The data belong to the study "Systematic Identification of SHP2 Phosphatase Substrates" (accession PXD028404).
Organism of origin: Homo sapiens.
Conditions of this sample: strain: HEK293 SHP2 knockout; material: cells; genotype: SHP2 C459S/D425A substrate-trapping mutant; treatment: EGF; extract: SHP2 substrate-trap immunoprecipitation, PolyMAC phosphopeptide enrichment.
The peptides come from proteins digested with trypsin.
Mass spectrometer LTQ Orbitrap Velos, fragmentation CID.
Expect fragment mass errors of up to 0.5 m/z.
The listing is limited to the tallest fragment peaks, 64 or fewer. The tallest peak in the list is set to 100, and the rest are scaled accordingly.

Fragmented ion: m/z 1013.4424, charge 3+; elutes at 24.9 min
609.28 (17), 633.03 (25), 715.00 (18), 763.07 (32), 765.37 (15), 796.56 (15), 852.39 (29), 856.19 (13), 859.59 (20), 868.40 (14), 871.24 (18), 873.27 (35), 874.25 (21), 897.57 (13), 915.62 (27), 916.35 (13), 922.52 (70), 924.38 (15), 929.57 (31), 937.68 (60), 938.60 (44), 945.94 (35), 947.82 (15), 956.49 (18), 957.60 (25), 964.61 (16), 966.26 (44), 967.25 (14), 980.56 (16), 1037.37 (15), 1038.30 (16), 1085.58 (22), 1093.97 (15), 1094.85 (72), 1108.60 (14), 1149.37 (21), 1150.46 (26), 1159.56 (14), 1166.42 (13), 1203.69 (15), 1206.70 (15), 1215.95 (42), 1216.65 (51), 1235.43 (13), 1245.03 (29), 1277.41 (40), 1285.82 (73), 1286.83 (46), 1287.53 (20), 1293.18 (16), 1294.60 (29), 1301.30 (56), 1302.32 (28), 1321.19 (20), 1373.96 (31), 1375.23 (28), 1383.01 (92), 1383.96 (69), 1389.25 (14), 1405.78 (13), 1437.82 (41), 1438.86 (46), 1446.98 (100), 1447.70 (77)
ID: APQTAPSAQQQRPYGYEQGQY[Phospho]GNYQQ
Conf.: fair
Competing matches: APQTAPSAQQQRPYGY[Phospho]EQGQYGNYQQ (speculative); APQTAPSAQQQRPY[Phospho]GYEQGQYGNYQQ (speculative)
Protein: Calcium-responsive transactivator (SS18L1, O75177) | Position in protein: 371-396 | Protein's organism: Homo sapiens
Identified fragments, assuming the first: 1446.98 (b25++), 1383.01 (b24++), 1285.82 (y21++), 937.68 (b17++), 1301.30 (b23++), 966.26 (y15++), 1215.95 (b21++), 873.27 (b16++), 763.07 (b14++), 1294.60 (y10), 852.39 (y6), 633.03 (b12++), 1321.19 (y22++), 609.28 (y5), 980.56 (b10 or y7), 1037.37 (y8), 1206.70 (b21-H2O++), 1093.97 (y17++ or b20++), 1108.60 (b11)